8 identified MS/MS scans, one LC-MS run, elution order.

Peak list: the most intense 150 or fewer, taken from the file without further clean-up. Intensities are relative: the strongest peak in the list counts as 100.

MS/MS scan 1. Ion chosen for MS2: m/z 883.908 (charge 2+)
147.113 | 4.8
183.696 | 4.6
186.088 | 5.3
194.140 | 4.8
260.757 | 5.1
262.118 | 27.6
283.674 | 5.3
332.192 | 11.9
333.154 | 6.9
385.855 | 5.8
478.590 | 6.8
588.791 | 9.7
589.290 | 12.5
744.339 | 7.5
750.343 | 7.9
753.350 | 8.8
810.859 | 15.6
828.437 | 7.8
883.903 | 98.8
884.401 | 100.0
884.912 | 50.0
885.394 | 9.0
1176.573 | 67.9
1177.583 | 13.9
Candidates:
#1 FNAEEPHDKETHGQK | 0.90
Cleavages seen: 5 of 14
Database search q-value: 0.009
Protein match: Paternally-expressed gene 3 protein (Peg3, A0A8I5Y6D0)
Annotation: 147.113 (y1); 332.192 (y3); 1176.573 (y10); 588.791 (y10^2+); 753.350 (y13^2+); 262.118 (b2); 333.154 (b3); 810.859 (b14^2+); 744.339 (y13-18^2+); 883.903 (parent^2+); 186.088 (int(NA)); 589.290 (y10^2+ iso1); 884.401 (parent^2+ iso1); 1177.583 (y10 iso1)

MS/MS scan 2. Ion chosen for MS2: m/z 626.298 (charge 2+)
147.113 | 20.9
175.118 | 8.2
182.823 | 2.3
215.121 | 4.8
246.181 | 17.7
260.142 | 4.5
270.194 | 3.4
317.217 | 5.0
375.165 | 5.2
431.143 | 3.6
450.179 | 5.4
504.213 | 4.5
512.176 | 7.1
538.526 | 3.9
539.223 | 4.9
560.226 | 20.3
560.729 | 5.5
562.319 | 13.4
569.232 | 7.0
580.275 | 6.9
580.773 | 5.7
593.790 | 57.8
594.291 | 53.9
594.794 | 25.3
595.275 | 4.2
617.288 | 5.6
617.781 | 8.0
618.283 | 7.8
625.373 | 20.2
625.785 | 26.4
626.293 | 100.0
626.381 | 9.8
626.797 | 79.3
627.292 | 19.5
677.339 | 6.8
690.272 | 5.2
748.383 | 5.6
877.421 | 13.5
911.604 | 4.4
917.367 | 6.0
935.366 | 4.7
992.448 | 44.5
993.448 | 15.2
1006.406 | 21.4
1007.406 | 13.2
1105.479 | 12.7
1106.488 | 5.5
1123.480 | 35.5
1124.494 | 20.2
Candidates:
#1 KMDEADASSAVK | 0.99
Cleavages seen: 9 of 11
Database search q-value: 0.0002
Protein match: TAR DNA-binding protein 43 (Tardbp, A0A8I6GLU8)
Annotation: 147.113 (y1); 246.181 (y2); 317.217 (y3); 562.319 (y6); 677.339 (y7); 748.383 (y8); 877.421 (y9); 992.448 (y10); 1123.480 (y11); 260.142 (b2); 375.165 (b3); 504.213 (b4); 690.272 (b6); 935.366 (b9); 1006.406 (b10); 1105.479 (b11); 917.367 (b9-18); 617.288 (parent-18^2+); 617.781 (parent-17^2+); 626.293 (parent^2+); 618.283 (parent-17^2+ iso1); 626.797 (parent^2+ iso1); 627.292 (parent^2+ iso2); 993.448 (y10 iso1); 1007.406 (b10 iso1); 1106.488 (b11 iso1)

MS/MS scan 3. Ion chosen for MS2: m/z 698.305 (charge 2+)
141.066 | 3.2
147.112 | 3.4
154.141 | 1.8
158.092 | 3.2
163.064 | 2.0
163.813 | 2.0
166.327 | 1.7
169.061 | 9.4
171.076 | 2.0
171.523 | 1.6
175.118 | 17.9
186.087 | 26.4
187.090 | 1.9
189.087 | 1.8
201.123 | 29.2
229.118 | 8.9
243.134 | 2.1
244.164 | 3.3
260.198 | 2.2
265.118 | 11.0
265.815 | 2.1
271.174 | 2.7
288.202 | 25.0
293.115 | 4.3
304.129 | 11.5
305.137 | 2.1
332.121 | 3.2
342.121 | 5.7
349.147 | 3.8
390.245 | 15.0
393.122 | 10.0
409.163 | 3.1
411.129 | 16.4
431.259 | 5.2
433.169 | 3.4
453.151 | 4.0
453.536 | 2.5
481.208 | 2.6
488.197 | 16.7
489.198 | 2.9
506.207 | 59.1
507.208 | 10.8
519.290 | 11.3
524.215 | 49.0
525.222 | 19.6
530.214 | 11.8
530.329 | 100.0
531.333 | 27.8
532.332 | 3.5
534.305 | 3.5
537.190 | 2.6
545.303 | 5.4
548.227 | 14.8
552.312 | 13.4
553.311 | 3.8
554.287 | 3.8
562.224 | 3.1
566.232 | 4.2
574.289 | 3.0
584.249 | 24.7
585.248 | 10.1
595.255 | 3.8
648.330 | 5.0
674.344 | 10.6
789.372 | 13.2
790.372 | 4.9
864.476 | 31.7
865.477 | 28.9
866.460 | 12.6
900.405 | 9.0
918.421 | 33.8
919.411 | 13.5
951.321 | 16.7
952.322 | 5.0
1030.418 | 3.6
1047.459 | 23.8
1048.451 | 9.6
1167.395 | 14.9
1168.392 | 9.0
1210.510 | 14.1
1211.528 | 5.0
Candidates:
#1 ANYEEDENGNIK | 0.99
Cleavages seen: 9 of 11
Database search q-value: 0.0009
Protein match: M phase phosphoprotein 6 (Mphosph6, M0RDX0)
Annotation: 147.112 (y1); 260.198 (y2); 431.259 (y4); 545.303 (y5); 674.344 (y6); 789.372 (y7); 918.421 (y8); 1047.459 (y9); 1210.510 (y10); 186.087 (b2); 349.147 (b3); 900.405 (y8-18); 1030.418 (y9-17); 169.061 (b2-17); 332.121 (b3-17); 158.092 (a2); 187.090 (b2 iso1); 790.372 (y7 iso1)

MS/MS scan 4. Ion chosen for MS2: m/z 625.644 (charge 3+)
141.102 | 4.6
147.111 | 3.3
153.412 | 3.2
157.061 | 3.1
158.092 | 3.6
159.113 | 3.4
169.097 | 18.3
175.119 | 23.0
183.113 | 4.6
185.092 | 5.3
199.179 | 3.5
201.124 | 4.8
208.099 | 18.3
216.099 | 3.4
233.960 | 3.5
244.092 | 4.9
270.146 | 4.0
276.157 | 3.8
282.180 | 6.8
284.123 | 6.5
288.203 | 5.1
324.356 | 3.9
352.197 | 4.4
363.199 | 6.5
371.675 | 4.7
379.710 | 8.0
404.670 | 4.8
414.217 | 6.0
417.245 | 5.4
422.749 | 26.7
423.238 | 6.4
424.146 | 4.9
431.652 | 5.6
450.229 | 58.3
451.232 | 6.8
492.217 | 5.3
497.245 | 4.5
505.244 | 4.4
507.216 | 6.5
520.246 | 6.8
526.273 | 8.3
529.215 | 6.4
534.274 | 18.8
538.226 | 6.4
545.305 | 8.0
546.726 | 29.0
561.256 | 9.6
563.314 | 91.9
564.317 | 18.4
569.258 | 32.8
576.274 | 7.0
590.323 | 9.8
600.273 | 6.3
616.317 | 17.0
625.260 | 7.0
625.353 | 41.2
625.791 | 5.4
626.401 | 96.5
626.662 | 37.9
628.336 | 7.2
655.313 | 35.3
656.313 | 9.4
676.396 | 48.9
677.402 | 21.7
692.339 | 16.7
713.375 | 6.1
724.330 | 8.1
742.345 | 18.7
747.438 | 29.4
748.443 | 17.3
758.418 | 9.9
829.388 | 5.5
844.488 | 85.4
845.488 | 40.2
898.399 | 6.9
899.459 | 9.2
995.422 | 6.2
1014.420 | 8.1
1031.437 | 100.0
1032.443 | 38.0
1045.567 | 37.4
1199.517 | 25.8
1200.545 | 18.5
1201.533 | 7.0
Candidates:
#1 RPSNAESSSDPAILSTSR | 0.99
Cleavages seen: 11 of 17
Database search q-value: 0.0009
Protein match: CST complex subunit STN1 (Stn1, Q6AYD2)
Annotation: 175.119 (y1); 363.199 (y3); 450.229 (y4); 563.314 (y5); 676.396 (y6); 747.438 (y7); 844.488 (y8); 422.749 (y8^2+); 526.273 (b5); 655.313 (b6); 742.345 (b7); 371.675 (b7^2+); 829.388 (b8); 1031.437 (b10); 1199.517 (b12); 600.273 (b12^2+); 158.092 (y1-17); 545.305 (y5-18); 724.330 (b7-18); 898.399 (b9-18); 1014.420 (b10-17); 507.216 (b10-18^2+); 141.102 (int(PA-28)); 169.097 (int(PA)); 183.113 (int(LS-18)); 185.092 (int(PS)); 201.124 (int(LS)); 282.180 (int(PAI)); 284.123 (int(DPA)); 451.232 (y4 iso1); 564.317 (y5 iso1); 656.313 (b6 iso1); 677.402 (y6 iso1); 748.443 (y7 iso1); 845.488 (y8 iso1); 1032.443 (b10 iso1)

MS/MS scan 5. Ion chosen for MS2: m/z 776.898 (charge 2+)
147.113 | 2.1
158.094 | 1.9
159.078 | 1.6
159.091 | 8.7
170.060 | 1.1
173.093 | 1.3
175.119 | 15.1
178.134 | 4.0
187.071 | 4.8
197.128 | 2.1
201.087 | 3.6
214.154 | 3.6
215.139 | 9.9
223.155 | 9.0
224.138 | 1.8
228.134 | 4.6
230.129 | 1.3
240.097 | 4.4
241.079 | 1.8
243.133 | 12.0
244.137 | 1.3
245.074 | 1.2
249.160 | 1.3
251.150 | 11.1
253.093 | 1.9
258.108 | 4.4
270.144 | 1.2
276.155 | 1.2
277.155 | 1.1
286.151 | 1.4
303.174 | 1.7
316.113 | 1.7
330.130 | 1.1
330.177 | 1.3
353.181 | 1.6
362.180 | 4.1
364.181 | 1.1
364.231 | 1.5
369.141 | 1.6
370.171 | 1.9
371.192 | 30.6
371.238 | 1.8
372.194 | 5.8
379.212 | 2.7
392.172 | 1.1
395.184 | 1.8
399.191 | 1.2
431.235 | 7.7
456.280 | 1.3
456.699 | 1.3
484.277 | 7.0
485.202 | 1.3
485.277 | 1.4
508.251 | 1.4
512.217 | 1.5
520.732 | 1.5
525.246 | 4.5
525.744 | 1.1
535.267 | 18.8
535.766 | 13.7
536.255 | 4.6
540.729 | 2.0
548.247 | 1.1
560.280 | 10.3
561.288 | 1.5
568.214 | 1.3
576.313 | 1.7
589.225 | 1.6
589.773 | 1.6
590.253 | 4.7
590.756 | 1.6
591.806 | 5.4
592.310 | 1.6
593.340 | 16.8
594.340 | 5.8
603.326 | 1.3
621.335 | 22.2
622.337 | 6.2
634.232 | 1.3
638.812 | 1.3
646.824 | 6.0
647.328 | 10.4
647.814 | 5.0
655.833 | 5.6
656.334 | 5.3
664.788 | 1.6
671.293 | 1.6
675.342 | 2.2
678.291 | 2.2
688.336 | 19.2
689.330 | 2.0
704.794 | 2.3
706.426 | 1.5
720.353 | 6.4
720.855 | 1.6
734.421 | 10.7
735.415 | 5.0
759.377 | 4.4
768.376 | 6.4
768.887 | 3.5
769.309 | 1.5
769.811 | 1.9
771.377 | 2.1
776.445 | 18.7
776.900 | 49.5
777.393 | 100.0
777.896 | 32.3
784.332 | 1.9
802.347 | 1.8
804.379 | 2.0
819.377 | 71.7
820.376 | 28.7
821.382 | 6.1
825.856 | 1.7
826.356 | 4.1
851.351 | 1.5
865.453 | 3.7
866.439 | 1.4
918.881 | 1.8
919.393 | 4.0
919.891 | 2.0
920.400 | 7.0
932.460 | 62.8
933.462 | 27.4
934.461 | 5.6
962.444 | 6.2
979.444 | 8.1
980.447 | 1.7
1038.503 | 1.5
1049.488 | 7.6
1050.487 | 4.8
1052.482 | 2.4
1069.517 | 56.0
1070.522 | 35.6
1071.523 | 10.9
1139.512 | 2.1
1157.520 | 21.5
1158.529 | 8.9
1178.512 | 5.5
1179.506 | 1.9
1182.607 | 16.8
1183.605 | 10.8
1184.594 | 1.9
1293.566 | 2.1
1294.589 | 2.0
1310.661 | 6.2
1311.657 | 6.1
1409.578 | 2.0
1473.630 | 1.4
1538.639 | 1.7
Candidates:
#1 LEQLHIMQEQQR | 0.99
Cleavages seen: 11 of 11
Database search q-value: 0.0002
Protein match: SCY1-like protein 2 (Scyl2, A0A0G2JVC2)
Annotation: 175.119 (y1); 303.174 (y2); 431.235 (y3); 560.280 (y4); 688.336 (y5); 819.377 (y6); 932.460 (y7); 1069.517 (y8); 535.267 (y8^2+); 1182.607 (y9); 591.806 (y9^2+); 1310.661 (y10); 655.833 (y10^2+); 720.353 (y11^2+); 243.133 (b2); 371.192 (b3); 484.277 (b4); 621.335 (b5); 734.421 (b6); 865.453 (b7); 158.094 (y1-17); 286.151 (y2-17); 802.347 (y6-17); 1052.482 (y8-17); 646.824 (y10-18^2+); 647.328 (y10-17^2+); 353.181 (b3-18); 603.326 (b5-18); 215.139 (a2); 456.280 (a4); 593.340 (a5); 706.426 (a6); 768.376 (parent-17^2+); 776.900 (parent^2+); 223.155 (int(LH-28)); 240.097 (int(EQ-18)); 251.150 (int(LH)); 258.108 (int(EQ)); 364.231 (int(LHI)); 508.251 (int(EQLH)); 244.137 (b2 iso1); 372.194 (b3 iso1); 485.277 (b4 iso1); 535.766 (y8^2+ iso1); 561.288 (y4 iso1); 592.310 (y9^2+ iso1); 594.340 (a5 iso1); 622.337 (b5 iso1); 656.334 (y10^2+ iso1); 720.855 (y11^2+ iso1); 820.376 (y6 iso1); 821.382 (y6 iso2); 933.462 (y7 iso1); 934.461 (y7 iso2); 1070.522 (y8 iso1); 1071.523 (y8 iso2); 1183.605 (y9 iso1); 1311.657 (y10 iso1)

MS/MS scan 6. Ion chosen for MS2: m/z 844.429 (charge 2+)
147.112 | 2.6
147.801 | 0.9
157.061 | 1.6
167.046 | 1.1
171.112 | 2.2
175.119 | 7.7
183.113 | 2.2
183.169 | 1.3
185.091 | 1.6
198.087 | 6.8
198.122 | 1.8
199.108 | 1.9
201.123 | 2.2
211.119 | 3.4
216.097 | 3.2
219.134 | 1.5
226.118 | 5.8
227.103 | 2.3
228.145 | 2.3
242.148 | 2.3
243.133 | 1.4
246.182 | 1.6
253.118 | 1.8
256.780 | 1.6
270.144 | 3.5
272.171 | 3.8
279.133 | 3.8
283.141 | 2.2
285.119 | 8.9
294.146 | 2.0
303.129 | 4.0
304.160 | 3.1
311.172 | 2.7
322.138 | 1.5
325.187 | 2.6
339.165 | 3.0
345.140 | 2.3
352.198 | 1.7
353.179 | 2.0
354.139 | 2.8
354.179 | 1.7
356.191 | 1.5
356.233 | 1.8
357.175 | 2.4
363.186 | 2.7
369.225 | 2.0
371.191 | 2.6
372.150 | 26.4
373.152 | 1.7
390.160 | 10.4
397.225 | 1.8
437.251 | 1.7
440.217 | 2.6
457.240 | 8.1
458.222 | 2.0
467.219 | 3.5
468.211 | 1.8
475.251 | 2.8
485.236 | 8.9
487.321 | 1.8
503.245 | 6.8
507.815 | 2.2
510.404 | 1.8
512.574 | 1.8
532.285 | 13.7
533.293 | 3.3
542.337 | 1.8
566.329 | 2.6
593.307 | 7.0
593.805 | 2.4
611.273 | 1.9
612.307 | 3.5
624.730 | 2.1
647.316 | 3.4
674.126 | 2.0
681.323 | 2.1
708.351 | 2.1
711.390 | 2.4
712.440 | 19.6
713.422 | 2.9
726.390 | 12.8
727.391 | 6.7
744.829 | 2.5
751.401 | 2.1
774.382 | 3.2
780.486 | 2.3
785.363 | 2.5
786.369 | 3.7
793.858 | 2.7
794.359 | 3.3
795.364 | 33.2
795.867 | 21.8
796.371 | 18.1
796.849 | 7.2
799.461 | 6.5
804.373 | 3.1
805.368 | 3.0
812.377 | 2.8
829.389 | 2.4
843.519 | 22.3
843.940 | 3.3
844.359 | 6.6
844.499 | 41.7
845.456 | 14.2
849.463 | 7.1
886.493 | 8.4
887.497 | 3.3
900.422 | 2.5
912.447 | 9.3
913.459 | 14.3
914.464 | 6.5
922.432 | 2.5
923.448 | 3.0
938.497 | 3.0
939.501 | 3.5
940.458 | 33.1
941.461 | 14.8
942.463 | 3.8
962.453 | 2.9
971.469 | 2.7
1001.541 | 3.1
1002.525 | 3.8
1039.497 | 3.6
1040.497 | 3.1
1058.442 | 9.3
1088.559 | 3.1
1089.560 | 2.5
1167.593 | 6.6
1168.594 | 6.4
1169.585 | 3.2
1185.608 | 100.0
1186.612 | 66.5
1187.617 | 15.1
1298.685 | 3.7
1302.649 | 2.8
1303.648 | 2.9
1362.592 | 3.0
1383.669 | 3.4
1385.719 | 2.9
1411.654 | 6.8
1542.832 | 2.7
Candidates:
#1 SSQSLPSDSSPQLQVK | 0.99
Cleavages seen: 10 of 15
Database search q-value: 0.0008
Protein match: phosphoinositide 5-phosphatase (Synj1, A0A8I6AFG5)
Annotation: 147.112 (y1); 246.182 (y2); 487.321 (y4); 712.440 (y6); 799.461 (y7); 886.493 (y8); 1088.559 (y10); 1185.608 (y11); 593.307 (y11^2+); 1298.685 (y12); 1385.719 (y13); 303.129 (b3); 390.160 (b4); 503.245 (b5); 1167.593 (y11-18); 157.061 (b2-18); 285.119 (b3-18); 372.150 (b4-18); 485.236 (b5-18); 475.251 (a5); 566.329 (int(PQLQV)); 373.152 (b4-18 iso1); 593.805 (y11^2+ iso1); 887.497 (y8 iso1); 1089.560 (y10 iso1); 1168.594 (y11-18 iso1); 1186.612 (y11 iso1); 1187.617 (y11 iso2)

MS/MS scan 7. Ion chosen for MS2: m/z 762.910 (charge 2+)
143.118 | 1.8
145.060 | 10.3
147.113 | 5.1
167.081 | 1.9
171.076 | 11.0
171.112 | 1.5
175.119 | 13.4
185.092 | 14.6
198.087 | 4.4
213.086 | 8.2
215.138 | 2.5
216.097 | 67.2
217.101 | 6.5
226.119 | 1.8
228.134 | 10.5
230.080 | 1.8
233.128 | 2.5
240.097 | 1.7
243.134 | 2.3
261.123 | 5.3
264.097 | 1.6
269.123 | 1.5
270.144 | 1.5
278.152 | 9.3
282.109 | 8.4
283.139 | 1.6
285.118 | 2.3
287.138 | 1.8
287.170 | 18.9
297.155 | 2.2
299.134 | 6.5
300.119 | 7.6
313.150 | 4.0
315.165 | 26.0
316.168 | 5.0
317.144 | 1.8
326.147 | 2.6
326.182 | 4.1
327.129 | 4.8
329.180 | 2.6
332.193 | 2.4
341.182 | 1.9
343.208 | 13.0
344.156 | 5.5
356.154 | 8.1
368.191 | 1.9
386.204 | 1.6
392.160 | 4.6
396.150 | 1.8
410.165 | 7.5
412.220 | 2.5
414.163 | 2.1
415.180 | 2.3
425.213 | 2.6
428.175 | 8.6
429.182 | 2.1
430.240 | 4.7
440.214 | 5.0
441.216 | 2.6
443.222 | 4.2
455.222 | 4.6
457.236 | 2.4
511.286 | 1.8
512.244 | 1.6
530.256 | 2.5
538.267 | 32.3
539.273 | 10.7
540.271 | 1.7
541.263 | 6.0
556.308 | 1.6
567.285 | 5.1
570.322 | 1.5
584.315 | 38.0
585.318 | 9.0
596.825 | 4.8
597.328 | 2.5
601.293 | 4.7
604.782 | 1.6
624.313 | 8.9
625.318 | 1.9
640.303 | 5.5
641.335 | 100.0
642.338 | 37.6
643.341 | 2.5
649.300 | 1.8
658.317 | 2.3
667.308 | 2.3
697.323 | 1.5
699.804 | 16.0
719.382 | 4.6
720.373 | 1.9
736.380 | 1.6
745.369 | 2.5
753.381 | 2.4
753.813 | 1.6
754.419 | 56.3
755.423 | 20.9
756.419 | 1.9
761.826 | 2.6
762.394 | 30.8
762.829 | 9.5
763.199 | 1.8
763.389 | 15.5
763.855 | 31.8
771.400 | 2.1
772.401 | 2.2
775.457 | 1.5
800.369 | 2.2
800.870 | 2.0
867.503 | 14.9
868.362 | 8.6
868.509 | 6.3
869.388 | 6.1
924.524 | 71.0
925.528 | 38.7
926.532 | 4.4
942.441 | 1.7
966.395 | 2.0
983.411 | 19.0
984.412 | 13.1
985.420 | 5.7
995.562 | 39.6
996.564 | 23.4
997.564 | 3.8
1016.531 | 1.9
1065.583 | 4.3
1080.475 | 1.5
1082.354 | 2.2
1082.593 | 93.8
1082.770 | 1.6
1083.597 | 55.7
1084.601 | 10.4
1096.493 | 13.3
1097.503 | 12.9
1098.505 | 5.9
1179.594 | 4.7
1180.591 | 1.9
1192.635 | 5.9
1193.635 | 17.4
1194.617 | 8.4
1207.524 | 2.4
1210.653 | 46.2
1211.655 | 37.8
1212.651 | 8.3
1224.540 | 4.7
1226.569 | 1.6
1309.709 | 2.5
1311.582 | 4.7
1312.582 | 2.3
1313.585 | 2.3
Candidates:
#1 SGAVQSAGLLGPGSPAR | 0.99
Cleavages seen: 13 of 16
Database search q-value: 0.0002
Protein match: SLAIN motif family, member 2 (Slain2, G3V6A2)
Annotation: 175.119 (y1); 343.208 (y3); 430.240 (y4); 584.315 (y6); 641.335 (y7); 754.419 (y8); 867.503 (y9); 924.524 (y10); 995.562 (y11); 1082.593 (y12); 1210.653 (y13); 1309.709 (y14); 145.060 (b2); 216.097 (b3); 315.165 (b4); 443.222 (b5); 530.256 (b6); 601.293 (b7); 658.317 (b8); 771.400 (b9); 326.182 (y3-17); 567.285 (y6-17); 624.313 (y7-17); 1192.635 (y13-18); 1193.635 (y13-17); 596.825 (y13-18^2+); 198.087 (b3-18); 297.155 (b4-18); 425.213 (b5-18); 512.244 (b6-18); 640.303 (b8-18); 753.381 (b9-18); 287.170 (a4); 143.118 (int(AV-28)); 167.081 (int(SP-18)); 171.112 (int(AV)); 185.092 (int(SP)); 228.134 (int(VQ)); 299.134 (int(GPGS)); 313.150 (int(GSPA)); 329.180 (int(SAGL)); 344.156 (int(QSAG)); 386.204 (int(AVQS)); 217.101 (b3 iso1); 316.168 (b4 iso1); 585.318 (y6 iso1); 597.328 (y13-18^2+ iso1); 625.318 (y7-17 iso1); 642.338 (y7 iso1); 643.341 (y7 iso2); 755.423 (y8 iso1); 868.509 (y9 iso1); 925.528 (y10 iso1); 926.532 (y10 iso2); 996.564 (y11 iso1); 997.564 (y11 iso2); 1083.597 (y12 iso1); 1084.601 (y12 iso2); 1211.655 (y13 iso1); 1212.651 (y13 iso2)

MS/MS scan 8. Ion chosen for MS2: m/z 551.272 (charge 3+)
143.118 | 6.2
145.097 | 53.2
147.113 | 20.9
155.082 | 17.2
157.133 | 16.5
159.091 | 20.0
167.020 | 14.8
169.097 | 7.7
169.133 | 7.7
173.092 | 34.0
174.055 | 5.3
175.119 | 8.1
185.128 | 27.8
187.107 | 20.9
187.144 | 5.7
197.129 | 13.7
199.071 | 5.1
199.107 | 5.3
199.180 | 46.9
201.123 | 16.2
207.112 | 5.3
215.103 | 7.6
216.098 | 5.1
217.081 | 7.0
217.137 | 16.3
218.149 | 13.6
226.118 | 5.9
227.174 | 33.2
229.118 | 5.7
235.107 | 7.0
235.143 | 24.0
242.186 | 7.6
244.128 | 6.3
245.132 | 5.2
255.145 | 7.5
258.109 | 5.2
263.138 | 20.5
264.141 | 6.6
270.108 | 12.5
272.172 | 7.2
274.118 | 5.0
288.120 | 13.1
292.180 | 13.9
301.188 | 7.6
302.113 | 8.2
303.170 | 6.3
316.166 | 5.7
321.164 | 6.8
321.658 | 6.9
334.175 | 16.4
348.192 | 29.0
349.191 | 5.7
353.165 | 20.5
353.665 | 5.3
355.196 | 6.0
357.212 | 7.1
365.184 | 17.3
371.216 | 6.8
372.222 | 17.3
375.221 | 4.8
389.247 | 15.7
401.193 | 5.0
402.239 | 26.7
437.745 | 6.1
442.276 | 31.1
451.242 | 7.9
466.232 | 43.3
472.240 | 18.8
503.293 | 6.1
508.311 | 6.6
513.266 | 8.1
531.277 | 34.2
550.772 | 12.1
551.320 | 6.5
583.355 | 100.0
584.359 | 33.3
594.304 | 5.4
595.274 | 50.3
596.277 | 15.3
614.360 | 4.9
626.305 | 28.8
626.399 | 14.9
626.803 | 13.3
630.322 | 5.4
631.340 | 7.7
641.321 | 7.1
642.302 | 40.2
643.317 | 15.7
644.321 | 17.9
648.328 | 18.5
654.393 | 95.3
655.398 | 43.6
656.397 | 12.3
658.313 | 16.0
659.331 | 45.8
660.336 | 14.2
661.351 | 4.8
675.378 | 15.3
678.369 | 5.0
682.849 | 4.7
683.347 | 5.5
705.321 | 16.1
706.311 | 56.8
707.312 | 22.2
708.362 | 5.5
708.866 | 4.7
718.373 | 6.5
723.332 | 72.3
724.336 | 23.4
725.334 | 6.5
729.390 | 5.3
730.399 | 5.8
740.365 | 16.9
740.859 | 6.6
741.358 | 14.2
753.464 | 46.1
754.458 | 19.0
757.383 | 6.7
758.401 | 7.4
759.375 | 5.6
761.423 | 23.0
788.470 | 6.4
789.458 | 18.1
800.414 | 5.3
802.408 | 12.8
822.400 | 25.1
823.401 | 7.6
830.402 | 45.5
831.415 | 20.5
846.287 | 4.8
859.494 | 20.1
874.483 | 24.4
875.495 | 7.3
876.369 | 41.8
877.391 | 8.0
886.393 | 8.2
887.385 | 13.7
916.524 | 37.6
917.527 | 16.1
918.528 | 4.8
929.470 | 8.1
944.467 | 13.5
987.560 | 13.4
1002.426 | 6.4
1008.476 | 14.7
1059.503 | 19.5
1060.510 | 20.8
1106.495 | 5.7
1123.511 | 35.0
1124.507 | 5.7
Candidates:
#1 ATDLKDWVQETM(ox)AK | 0.99
Cleavages seen: 12 of 13
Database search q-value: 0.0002
Protein match: Haptoglobin (Hp, P06866)
Annotation: 147.113 (y1); 218.149 (y2); 365.184 (y3); 466.232 (y4); 595.274 (y5); 723.332 (y6); 822.400 (y7); 1008.476 (y8); 1123.511 (y9); 626.305 (y10^2+); 682.849 (y11^2+); 740.365 (y12^2+); 173.092 (b2); 288.120 (b3); 644.321 (b6); 830.402 (b7); 929.470 (b8); 201.123 (y2-17); 301.188 (y3-64); 531.277 (y5-64); 659.331 (y6-64); 705.321 (y6-18); 706.311 (y6-17); 353.165 (y6-18^2+); 758.401 (y7-64); 1059.503 (y9-64); 594.304 (y10-64^2+); 708.362 (y12-64^2+); 155.082 (b2-18); 270.108 (b3-18); 145.097 (a2); 802.408 (a7); 357.212 (int(DLK)); 472.240 (int(DLKD)); 159.091 (immonium W); 353.665 (y6-18^2+ iso1); 596.277 (y5 iso1); 626.803 (y10^2+ iso1); 660.336 (y6-64 iso1); 683.347 (y11^2+ iso1); 707.312 (y6-17 iso1); 708.866 (y12-64^2+ iso1); 724.336 (y6 iso1); 725.334 (y6 iso2); 823.401 (y7 iso1); 1060.510 (y9-64 iso1); 1124.507 (y9 iso1)

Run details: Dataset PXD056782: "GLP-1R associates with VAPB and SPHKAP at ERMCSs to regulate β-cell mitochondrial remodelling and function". The sample comes from Rattus norvegicus. The proteins had been digested by trypsin. MS2 spectra: HCD, acquired on Q Exactive.